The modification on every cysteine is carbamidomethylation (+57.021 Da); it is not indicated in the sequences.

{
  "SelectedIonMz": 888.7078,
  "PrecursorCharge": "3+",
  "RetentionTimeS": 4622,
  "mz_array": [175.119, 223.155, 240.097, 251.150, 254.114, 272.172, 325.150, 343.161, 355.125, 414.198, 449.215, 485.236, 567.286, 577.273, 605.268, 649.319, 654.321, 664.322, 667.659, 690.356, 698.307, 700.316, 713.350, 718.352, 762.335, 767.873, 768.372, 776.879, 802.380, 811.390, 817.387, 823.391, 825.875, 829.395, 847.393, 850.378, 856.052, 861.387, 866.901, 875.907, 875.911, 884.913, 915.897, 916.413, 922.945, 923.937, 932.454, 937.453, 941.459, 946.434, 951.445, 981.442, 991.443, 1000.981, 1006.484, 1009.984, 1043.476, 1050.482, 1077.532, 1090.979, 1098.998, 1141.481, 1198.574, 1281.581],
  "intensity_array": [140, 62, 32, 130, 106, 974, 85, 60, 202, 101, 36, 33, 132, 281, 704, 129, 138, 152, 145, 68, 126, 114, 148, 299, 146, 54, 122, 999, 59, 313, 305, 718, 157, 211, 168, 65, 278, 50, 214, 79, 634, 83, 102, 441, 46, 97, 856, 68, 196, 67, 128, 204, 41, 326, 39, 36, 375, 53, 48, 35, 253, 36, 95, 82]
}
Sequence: (pyro)-QQDLHLES(ph)PQRQPEYSPES(ph)PR (95%)
Calculated monoisotopic mass: 2663.1054 Da | Share of listed intensity explained: 54% | Bond coverage: 9 of 20 | Protein match: Coiled-coil domain-containing protein 86 (CCDC86, Q9H6F5) | Protein positions: 95-115 | Protein's organism: Homo sapiens | Order not fixed by the main ion series: Q1-Q2, L4-H5, S8-R11, P13-S19
Fragment annotation: 175.12 (y1+) | 223.16 (internal LH-CO) | 240.10 (b2+) | 251.15 (internal LH) | 272.17 (y2+) | 355.13 (b3+) | 567.29 (y5-H3PO4+) | 577.27 (a5+) | 605.27 (b5+) | 649.32 (b11-H3PO4++) | 654.32 (y6-H3PO4+) | 664.32 (y11-H3PO4++) | 690.36 (a6+) | 698.31 (b11++) | 713.35 (b12-H3PO4++) | 718.35 (b6+) | 762.34 (b12++) | 776.88 (y13-H3PO4++) | 817.39 (y7-H3PO4+) | 847.39 (b7+) | 856.05 (precursor-H3PO4+++) | 916.41 (b8-H3PO4+) | 946.43 (y8-H3PO4+) | 951.45 (b16-H3PO4++) | 981.44 (y16-H3PO4++) | 1043.48 (y9-H3PO4+)

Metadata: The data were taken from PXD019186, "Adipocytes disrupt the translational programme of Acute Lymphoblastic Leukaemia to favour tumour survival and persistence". The specimen is from Homo sapiens. Experimental condition: strain: Nalm-6; material: leukaemia cells isolated from co-culture; health: acute lymphoblastic leukaemia; medium: RPMI 1640 with 10% FBS; extract: phosphopeptides (TiO2 enrichment). enzyme=trypsin. Instrument used: Q Exactive.